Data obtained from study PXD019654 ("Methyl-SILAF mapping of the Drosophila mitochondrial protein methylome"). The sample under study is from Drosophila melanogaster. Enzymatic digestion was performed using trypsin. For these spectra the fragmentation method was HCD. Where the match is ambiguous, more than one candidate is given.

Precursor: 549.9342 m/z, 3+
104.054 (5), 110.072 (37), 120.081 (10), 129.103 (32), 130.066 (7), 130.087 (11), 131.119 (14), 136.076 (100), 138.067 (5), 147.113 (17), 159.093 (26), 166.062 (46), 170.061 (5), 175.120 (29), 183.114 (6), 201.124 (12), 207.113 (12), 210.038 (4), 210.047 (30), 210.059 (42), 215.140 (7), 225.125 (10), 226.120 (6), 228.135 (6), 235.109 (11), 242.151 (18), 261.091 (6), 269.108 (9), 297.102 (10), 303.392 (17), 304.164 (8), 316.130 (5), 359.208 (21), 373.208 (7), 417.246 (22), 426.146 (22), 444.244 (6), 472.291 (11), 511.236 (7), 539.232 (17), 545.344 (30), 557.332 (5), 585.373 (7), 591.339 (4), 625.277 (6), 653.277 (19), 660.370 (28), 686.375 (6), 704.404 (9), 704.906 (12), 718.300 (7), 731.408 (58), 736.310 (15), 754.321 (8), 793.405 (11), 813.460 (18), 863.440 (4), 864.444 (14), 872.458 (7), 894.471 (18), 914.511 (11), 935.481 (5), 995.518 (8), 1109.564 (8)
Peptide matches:
1. [+27.9949]-HMELNTYADKIER, probable, 90%
Theoretical neutral mass: 1646.7723 Da
Mass error: +5.2 ppm
Cleavages seen: 12 of 12
Protein's organism: Drosophila melanogaster
Neutral mass: 1646.781 Da
Marked peaks: y1 at 175.120 | y2 at 304.164 | y3 at 417.246 | y4 at 545.344 | y5 at 660.370 | y6 at 731.408 | y7 at 894.471 | y8 at 995.518 | y9 at 1109.564 | b1 at 166.062 | b2 at 297.102 | b3 at 426.146 | b4 at 539.232 | b5 at 653.277 | b6 at 754.321 | b6-H2O at 736.310 | a1 at 138.067 | a2 at 269.108 | a4 at 511.236 | a5 at 625.277 | internal YA-CO at 207.113 | internal LN at 228.135 | internal YA at 235.109 | internal ME at 261.091 | M immonium at 104.054 | H immonium at 110.072 | Y immonium at 136.076